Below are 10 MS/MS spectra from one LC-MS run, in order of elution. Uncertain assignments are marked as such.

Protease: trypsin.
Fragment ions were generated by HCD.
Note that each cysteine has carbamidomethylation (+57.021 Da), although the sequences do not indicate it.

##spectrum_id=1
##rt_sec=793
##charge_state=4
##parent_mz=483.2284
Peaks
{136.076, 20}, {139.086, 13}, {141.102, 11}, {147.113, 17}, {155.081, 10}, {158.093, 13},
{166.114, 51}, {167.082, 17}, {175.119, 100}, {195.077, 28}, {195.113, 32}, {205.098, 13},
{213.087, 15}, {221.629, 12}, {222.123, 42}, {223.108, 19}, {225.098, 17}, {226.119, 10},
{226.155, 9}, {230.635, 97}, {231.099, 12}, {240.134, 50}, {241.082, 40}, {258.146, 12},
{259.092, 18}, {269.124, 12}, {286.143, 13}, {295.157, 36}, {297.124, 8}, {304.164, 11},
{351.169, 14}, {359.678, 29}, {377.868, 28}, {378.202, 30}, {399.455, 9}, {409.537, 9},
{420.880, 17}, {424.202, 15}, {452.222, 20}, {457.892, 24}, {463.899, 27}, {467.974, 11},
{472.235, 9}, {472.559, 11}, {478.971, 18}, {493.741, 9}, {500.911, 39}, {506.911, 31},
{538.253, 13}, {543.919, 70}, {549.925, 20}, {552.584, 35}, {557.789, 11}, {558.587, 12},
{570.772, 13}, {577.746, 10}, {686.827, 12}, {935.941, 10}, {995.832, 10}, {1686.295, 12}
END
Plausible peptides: unknown
Observed mass: 1928.884 Da

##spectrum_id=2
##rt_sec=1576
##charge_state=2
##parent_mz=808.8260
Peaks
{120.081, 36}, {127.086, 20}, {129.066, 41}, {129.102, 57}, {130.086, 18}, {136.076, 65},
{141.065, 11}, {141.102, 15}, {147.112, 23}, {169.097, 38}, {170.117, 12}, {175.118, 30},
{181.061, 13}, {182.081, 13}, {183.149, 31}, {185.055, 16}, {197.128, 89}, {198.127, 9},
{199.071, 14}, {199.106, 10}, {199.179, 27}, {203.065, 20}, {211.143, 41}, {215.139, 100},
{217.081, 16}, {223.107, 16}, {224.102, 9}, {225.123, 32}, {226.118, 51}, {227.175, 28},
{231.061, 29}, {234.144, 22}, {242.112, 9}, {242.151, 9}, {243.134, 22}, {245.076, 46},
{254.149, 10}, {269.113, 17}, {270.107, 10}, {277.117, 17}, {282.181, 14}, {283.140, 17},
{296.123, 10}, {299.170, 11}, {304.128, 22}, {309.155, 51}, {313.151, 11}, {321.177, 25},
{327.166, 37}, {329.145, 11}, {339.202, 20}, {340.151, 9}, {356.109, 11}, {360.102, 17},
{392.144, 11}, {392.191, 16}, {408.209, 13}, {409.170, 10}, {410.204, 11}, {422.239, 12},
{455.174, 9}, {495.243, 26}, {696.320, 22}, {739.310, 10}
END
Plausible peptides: {"EIDDEFEDESSSSK": "95%"}
Calculated monoisotopic mass: 1615.6373 Da; Cleavages seen: 7 of 13; Observed mass: 1615.637 Da; Order not fixed by the main ion series: E1-I2, D3-E7, D8-E9
Ion assignments: [(120.081, "imm. F"), (129.102, "y1-H2O+"), (130.086, "y1-NH3+"), (147.112, "y1+"), (215.139, "a2+"), (225.123, "b2-H2O+"), (234.144, "y2+"), (243.134, "b2+"), (321.177, "y3+"), (340.151, "b3-H2O+"), (360.102, "internal DDE"), (392.144, "internal DEF"), (408.209, "y4+"), (455.174, "b4-H2O+"), (495.243, "y5+"), (739.310, "y7+")]

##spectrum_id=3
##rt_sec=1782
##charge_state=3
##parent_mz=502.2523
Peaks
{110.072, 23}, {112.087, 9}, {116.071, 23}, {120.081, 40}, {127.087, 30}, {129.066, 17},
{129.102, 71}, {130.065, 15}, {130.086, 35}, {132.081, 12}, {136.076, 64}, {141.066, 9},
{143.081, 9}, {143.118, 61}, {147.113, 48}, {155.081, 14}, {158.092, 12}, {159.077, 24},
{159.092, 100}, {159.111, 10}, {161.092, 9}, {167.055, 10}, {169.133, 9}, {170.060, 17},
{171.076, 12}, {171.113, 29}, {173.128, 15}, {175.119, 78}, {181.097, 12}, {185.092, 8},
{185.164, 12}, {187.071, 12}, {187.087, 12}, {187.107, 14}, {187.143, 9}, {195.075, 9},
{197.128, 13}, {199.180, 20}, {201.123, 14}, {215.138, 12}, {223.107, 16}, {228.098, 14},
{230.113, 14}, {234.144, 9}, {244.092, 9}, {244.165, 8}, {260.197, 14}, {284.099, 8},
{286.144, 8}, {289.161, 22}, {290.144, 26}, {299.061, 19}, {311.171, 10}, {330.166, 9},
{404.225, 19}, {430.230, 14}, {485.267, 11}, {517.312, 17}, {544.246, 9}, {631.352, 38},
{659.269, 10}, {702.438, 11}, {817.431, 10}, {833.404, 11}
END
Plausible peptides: no reliable match
Observed mass: 1503.735 Da

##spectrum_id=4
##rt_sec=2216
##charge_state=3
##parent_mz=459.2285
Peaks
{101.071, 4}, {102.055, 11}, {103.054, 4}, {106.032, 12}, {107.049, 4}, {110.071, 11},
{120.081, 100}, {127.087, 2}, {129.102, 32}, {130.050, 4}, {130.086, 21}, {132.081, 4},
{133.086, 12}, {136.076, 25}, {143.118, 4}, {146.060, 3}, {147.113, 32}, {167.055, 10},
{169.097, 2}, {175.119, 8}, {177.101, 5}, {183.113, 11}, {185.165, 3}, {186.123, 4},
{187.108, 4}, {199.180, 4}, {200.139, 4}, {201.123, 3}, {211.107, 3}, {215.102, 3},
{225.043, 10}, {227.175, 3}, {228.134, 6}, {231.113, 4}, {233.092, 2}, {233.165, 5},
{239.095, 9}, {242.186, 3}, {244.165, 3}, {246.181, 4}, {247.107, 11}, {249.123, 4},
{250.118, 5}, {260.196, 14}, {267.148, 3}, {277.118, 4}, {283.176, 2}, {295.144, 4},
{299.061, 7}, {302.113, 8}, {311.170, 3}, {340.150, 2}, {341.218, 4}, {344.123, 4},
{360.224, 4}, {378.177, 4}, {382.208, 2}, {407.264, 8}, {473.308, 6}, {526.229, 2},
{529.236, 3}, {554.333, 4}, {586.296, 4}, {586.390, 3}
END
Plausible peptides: {"VQEKSSMMNPPK": "75%", "something else": "25%"}
Observed mass: 1374.664 Da
Ion assignments: [(101.071, "imm. Q"), (102.055, "imm. E"), (129.102, "y1-H2O+"), (130.086, "y1-NH3+"), (147.113, "y1+"), (200.139, "a2+"), (211.107, "b2-NH3+"), (228.134, "b2+"), (244.165, "y2+"), (340.150, "b3-NH3+"), (341.218, "y3+"), (586.296, "y5+")]

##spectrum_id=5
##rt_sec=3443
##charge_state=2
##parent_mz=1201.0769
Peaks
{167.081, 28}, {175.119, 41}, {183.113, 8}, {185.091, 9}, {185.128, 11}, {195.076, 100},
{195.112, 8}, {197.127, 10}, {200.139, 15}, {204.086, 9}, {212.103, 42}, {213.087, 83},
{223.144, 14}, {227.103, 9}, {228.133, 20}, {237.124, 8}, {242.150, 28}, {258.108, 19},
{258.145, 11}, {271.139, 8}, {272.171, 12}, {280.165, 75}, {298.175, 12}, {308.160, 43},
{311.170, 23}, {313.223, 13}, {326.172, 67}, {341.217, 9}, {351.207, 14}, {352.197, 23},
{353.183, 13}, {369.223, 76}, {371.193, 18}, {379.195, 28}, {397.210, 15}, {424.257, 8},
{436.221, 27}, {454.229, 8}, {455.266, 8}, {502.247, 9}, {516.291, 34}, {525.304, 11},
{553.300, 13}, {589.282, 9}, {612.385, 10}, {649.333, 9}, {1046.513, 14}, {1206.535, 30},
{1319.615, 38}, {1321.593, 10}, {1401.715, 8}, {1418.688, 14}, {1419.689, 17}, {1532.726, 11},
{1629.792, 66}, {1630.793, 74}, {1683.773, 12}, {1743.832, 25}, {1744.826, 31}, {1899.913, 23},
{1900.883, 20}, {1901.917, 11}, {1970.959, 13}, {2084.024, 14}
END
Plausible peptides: unidentified
Observed mass: 2400.139 Da

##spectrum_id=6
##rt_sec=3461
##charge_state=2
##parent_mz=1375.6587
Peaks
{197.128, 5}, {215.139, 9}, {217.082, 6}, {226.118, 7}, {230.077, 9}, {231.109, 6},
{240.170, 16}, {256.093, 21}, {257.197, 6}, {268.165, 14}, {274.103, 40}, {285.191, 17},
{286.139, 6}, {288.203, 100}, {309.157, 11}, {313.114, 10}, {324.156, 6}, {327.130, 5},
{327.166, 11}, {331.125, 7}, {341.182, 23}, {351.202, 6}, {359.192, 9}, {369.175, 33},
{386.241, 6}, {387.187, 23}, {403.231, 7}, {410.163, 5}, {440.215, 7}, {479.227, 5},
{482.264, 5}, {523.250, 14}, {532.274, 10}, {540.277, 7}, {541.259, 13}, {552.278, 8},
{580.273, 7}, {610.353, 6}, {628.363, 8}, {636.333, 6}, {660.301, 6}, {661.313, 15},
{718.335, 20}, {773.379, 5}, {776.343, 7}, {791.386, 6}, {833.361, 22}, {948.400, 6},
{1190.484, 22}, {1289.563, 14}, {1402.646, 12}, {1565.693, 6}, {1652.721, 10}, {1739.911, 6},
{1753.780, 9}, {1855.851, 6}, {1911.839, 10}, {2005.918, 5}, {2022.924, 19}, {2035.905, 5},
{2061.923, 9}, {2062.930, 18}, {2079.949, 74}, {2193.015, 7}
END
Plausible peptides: none found
Observed mass: 2749.303 Da

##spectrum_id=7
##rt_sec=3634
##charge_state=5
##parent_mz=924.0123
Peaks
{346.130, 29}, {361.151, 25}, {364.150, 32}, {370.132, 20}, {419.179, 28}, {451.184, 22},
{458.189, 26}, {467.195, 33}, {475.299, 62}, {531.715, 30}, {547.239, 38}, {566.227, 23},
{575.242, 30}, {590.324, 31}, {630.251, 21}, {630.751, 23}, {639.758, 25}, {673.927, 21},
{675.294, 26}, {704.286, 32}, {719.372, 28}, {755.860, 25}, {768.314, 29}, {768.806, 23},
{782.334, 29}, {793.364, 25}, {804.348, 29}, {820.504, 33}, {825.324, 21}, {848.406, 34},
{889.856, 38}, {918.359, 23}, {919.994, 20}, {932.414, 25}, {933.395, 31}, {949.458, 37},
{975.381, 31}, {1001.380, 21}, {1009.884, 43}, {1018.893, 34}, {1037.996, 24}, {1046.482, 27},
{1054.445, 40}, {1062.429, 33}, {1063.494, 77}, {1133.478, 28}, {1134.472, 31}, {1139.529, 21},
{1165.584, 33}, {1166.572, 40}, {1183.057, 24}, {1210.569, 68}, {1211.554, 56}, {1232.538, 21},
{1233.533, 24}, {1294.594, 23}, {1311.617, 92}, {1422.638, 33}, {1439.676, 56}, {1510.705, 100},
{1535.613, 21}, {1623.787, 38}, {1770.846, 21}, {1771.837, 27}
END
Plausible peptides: unidentified
Observed mass: 4615.025 Da

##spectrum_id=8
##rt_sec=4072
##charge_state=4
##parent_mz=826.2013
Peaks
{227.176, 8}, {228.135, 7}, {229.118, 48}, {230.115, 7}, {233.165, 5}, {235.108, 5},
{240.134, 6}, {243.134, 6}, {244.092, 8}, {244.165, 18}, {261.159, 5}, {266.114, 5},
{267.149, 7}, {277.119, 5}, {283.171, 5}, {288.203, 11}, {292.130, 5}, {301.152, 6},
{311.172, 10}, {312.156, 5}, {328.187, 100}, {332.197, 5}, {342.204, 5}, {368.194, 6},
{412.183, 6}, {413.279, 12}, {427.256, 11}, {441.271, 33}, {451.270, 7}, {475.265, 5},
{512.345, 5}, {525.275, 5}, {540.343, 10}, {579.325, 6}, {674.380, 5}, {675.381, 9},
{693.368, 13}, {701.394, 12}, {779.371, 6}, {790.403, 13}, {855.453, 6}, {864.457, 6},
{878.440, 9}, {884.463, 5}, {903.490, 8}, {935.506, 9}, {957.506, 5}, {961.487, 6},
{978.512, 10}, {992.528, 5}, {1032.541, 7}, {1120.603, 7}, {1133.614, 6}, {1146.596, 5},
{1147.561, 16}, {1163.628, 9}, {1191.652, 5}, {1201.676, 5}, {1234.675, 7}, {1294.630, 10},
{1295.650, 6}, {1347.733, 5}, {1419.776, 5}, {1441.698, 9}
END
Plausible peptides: no reliable match
Observed mass: 3300.776 Da

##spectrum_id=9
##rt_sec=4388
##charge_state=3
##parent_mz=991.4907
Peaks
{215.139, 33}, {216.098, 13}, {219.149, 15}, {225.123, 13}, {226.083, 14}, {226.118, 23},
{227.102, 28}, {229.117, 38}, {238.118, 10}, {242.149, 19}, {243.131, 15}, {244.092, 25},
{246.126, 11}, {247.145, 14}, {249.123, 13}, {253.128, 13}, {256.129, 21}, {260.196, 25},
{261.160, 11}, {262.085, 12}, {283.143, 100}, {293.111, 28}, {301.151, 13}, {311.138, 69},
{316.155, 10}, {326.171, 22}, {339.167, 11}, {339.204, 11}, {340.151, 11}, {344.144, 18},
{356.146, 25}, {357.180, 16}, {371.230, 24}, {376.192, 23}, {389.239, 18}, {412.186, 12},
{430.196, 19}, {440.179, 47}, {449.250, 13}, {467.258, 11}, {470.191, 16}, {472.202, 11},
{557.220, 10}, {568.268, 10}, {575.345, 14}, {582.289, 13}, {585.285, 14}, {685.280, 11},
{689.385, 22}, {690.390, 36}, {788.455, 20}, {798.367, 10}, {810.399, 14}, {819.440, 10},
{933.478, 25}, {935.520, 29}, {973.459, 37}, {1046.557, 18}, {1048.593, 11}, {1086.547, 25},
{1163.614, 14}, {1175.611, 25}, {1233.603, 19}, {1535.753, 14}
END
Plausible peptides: not identified
Observed mass: 2971.450 Da

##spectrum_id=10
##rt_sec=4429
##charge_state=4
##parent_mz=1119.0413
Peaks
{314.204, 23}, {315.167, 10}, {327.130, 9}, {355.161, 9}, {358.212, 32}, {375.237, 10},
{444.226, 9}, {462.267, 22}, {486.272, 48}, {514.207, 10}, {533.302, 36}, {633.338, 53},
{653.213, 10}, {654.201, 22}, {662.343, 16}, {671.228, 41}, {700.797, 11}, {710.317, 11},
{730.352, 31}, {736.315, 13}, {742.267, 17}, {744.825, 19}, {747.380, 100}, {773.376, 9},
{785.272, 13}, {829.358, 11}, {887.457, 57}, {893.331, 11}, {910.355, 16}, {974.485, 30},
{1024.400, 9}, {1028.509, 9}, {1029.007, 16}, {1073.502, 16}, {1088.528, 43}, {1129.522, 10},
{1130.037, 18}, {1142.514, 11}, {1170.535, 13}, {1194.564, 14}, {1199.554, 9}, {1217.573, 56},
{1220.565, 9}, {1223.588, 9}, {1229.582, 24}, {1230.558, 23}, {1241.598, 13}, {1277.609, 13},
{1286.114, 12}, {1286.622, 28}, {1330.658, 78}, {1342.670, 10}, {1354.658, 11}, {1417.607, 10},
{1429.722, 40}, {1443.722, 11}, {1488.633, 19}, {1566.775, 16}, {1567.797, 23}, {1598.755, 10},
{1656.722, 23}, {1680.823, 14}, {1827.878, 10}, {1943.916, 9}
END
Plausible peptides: no confident match
Observed mass: 4472.136 Da